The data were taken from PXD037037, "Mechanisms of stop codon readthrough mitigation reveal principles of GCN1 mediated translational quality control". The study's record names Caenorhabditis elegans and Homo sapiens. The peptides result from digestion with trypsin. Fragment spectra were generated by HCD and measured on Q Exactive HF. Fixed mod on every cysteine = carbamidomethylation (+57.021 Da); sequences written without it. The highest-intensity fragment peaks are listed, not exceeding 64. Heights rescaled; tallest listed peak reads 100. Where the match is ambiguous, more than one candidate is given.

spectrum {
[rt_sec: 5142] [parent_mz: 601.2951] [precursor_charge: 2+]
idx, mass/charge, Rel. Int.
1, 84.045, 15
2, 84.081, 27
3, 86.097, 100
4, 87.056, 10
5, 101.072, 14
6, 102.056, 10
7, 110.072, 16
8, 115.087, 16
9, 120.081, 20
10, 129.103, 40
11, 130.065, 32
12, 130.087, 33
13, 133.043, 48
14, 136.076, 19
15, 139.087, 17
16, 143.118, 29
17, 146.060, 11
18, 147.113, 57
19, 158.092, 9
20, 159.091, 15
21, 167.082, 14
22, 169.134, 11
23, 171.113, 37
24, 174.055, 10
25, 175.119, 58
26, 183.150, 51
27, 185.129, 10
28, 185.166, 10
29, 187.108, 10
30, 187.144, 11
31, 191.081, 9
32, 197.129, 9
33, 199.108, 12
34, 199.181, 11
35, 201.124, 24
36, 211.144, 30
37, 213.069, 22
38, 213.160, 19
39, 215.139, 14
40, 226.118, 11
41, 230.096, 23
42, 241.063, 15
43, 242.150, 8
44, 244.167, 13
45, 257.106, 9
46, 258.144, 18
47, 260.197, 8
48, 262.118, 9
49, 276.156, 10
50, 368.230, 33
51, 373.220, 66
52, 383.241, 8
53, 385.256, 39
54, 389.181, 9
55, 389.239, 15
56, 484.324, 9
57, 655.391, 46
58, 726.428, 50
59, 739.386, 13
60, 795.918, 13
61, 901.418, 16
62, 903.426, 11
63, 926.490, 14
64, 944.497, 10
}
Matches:
* CPW(+31.99)AGNVPIR, 90%
Monoisotopic mass: 1200.5710 Da
Precursor mass error: +3.9 ppm
Bonds covered: 6 of 9
Protein's organism: Caenorhabditis elegans
Identified fragments: 86.097: imm. L/I | 87.056: imm. N | 133.043: a1 | 158.092: y1-NH3 | 159.091: imm. W | 175.119: y1 | 230.096: a2 | 368.230: y3-NH3 | 385.256: y3 | 484.324: y4 | 655.391: y6 | 726.428: y7 | 944.497: y8